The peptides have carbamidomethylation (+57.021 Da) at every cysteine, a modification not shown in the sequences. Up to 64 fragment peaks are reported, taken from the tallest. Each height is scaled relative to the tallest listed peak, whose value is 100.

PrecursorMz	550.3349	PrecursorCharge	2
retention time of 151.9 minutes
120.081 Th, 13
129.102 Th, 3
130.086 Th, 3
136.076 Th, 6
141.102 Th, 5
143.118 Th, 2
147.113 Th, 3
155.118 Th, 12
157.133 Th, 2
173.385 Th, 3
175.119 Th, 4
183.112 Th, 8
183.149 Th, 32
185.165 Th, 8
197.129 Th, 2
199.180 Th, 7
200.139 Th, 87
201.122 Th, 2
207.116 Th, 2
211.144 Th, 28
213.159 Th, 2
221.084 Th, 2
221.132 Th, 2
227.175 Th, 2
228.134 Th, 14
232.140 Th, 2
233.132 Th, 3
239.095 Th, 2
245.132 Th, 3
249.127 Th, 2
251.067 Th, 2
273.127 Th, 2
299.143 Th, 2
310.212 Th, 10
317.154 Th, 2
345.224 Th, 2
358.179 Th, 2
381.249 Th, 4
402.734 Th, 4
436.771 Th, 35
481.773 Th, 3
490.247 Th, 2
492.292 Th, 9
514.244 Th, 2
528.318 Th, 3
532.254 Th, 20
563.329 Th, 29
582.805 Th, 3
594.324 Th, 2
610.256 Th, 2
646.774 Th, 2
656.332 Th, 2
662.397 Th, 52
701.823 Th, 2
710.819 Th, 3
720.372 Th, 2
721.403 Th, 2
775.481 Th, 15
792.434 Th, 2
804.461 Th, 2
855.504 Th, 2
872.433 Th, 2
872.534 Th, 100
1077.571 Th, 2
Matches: {"NIPLVAFIGR": 0.99}
Mods: none
Chemical formula: C52H86N14O12
Theoretical neutral mass: 1098.6550 Da
Matched intensity: 75%
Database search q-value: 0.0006
Neutral mass: 1098.655 Da
Residues whose order the peaks leave open: N1-I2
What each peak is: {"imm(F)": 120.081, "y1": 175.119, "int IP-CO": 183.149, "int LV-CO": 185.165, "a2": 200.139, "int IP": 211.144, "int LV": 213.159, "b2": 228.134, "y2": 232.140, "int PLV": 310.212, "y3": 345.224, "int PLVA": 381.249, "y8++": 436.771, "y4": 492.292, "int PLVAF": 528.318, "y5": 563.329, "y6": 662.397, "y7": 775.481, "y8-NH3": 855.504, "y8": 872.534}

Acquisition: Digestion protease: trypsin. The instrument was Orbitrap Fusion, and the fragmentation method was HCD.